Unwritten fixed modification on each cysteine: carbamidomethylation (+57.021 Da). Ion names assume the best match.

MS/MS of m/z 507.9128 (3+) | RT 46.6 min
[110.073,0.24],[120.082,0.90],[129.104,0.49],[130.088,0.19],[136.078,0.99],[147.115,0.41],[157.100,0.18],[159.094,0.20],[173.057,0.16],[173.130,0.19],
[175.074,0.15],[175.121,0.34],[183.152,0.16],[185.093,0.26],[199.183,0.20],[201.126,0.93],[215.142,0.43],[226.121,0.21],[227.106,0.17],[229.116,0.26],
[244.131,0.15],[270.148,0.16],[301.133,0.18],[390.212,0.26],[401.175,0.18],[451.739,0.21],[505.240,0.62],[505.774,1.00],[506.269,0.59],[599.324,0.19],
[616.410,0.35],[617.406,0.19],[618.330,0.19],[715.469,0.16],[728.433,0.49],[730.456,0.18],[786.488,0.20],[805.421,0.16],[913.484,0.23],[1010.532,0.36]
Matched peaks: 120.082 is F immonium | 159.094 is W immonium | 175.121 is y1 | 226.121 is b2 | 390.212 is y3 | 505.240 is y4 | 618.330 is y5
Rank 1: QPWESEFIDSQR
Probability: 80%
Observed mass: 1520.717 Da

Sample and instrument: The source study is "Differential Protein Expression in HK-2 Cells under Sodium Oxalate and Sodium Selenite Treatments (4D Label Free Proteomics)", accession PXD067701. The sample derives from Homo sapiens. The peptides come from proteins digested with trypsin. Mass spectrometer: Q Exactive. Fragmentation method: HCD.